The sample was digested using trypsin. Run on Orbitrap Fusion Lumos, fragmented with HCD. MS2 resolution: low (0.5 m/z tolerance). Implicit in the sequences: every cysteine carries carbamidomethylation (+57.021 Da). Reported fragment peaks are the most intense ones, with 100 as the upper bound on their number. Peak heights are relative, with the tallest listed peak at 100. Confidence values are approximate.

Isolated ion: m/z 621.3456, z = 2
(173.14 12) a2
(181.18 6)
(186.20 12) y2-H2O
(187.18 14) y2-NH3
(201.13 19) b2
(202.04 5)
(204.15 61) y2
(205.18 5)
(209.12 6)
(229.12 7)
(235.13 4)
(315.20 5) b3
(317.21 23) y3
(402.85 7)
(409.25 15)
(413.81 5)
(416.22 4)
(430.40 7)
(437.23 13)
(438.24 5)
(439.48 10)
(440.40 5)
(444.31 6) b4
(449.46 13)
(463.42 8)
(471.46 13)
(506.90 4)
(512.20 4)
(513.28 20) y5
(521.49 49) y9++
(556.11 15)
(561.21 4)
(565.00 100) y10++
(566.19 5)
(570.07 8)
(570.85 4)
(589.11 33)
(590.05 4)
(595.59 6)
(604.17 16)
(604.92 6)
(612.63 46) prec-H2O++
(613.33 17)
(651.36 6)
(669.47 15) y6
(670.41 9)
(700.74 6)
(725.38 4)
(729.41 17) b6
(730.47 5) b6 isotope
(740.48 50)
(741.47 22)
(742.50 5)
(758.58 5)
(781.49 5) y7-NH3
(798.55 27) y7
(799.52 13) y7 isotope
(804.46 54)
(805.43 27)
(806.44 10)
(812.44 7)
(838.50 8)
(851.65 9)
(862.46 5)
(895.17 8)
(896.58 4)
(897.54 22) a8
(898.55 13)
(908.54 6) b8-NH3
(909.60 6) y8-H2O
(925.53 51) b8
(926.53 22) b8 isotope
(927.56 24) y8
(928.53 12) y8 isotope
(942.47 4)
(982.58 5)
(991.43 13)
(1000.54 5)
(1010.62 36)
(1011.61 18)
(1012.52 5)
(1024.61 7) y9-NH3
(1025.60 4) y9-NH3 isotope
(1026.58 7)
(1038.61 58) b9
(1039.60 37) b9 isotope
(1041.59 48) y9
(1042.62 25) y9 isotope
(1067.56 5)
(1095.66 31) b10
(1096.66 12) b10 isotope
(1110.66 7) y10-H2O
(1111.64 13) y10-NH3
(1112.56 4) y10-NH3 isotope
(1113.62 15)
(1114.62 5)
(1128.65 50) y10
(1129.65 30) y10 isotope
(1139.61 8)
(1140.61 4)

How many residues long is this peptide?
Peptide length = 11 residues.

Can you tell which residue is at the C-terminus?
Lysine, i.e. K.

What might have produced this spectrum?
1. LSNEERPVIGK | 99%

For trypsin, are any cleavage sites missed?
The peptide contains none.

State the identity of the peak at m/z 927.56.
At m/z 927.56: y8, corresponding to the last 8 residues (EERPVIGK), charge 1+.

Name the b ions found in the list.
b2, b3, b4, b6, b8, b9 and b10.